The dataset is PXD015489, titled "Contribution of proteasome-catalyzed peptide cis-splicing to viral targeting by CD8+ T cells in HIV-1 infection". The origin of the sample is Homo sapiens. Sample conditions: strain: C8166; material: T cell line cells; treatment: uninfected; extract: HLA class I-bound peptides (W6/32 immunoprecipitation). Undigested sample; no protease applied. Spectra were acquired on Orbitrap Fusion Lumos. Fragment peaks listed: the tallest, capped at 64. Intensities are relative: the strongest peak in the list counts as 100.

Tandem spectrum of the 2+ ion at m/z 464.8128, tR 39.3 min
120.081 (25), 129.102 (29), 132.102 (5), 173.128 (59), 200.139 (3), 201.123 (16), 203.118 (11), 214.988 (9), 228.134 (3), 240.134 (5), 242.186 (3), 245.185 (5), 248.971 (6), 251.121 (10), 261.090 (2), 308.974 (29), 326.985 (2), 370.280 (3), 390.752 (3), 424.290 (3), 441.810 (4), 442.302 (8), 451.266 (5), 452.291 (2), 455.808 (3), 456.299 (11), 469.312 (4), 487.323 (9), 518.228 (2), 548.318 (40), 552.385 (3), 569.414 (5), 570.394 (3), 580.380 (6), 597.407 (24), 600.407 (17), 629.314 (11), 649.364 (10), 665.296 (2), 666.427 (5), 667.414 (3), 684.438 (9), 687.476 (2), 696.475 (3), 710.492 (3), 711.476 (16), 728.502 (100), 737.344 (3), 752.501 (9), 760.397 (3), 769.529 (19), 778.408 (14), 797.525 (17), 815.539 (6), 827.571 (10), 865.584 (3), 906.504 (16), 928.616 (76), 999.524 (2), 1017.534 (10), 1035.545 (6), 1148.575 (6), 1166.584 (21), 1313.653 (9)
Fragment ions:
132.102,y1 +L
245.185,y2 +L
487.323,y4 +KN
600.407,y5 +L
728.502,y6 +K
827.571,y7 +V
201.123,b2 +TV
442.302,b4 +KL
570.394,b5 +K
684.438,b6 +N
797.525,b7 +L
469.312,y4-H2O
711.476,y6-NH3
424.290,b4-H2O
552.385,b5-H2O
666.427,b6-H2O
667.414,b6-NH3
390.752,b7-NH3^2
173.128,a2
769.529,a7
455.808,prec-H2O^2
456.299,prec-NH3^2
928.616,prec
370.280,int(KLK)
Plausible peptides: {"TVKLKNLL": "99%"}
Formula: C43H81N11O11
Theoretical neutral mass: 927.6117 Da
Precursor mass error: -0.7 ppm
From protein: UDP-N-acetylglucosamine transporter TMEM241 (TMEM241, Q24JQ0)
Position in protein: 235-242